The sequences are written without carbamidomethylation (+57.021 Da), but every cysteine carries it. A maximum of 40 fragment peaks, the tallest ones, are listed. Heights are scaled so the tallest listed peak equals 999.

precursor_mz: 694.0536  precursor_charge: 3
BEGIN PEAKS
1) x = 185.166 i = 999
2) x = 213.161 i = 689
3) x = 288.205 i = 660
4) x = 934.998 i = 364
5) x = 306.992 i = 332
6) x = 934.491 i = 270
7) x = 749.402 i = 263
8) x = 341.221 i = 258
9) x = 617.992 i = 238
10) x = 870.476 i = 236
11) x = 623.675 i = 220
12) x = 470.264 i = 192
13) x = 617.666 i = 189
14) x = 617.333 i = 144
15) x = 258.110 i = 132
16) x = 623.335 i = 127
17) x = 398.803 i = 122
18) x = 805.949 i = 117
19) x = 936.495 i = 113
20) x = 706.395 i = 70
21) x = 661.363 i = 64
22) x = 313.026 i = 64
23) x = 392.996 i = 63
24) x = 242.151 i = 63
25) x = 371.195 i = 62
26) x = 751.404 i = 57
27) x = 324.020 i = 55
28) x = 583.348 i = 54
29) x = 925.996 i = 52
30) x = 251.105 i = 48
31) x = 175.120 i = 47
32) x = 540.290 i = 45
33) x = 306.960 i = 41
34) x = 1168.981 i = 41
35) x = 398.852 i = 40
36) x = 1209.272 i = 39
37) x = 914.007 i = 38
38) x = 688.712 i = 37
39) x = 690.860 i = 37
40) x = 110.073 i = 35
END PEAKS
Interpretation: VLQELSQWTVRSIHDLR (fairly high)
Modifications: none | Protein match: Ciliary neurotrophic factor (CNTF, P26441) | Taxon: Homo sapiens
Ions assigned: [(110.073, "immonium H"), (175.120, "y1"), (185.166, "a2"), (213.161, "b2"), (242.151, "internal LQ"), (258.110, "internal QE"), (288.205, "y2"), (341.221, "b3"), (371.195, "internal LQE"), (470.264, "b4"), (540.290, "y4"), (583.348, "b5"), (623.335, "y15(3+)"), (623.675, "y15(3+) M+1"), (749.402, "y12(2+)"), (805.949, "y13(2+)"), (870.476, "y14(2+)"), (925.996, "y15-NH3(2+)"), (934.491, "y15(2+)"), (934.998, "y15(2+) M+1")]

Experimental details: The analysed material came from Homo sapiens. The proteins were cleaved with trypsin. Acquired with HCD fragmentation.